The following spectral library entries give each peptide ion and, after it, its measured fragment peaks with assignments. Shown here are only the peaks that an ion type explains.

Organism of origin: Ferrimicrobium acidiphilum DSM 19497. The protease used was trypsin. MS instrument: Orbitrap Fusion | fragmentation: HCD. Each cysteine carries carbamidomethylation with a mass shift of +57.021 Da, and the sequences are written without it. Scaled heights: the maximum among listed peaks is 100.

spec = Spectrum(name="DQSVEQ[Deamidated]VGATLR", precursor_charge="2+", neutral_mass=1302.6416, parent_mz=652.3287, mass=[129.066,159.113,175.119,187.108,216.099,226.082,227.066,244.093,259.092,288.203,313.115,314.096,316.151,331.125,358.160,389.251,402.197,412.183,430.196,445.191,460.288,517.310,541.223,559.236,585.811,616.378,670.267,688.274,727.411,745.421,856.452,874.463,955.522,973.532,1042.555,1060.563], i=[2,2,4,1,2,4,10,37,2,2,33,2,2,11,3,6,1,12,1,2,5,39,2,2,2,28,2,2,2,33,8,100,1,33,6,87], ion=["int GA","int SV-CO","y1","int SV","a2","b2-H2O","b2-NH3","b2","int EQ[Deamidated]","y2","b3-H2O","b3-NH3","int SVE","b3","int VEQ[Deamidated]","y3","a4","b4-H2O","b4","int SVEQ[Deamidated]","y4","y5","b5-H2O","b5","y11-H2O^2+","y6","b6-H2O","b6","y7-H2O","y7","y8-H2O","y8","y9-H2O","y9","y10-H2O","y10"])
Probability correct: 0.99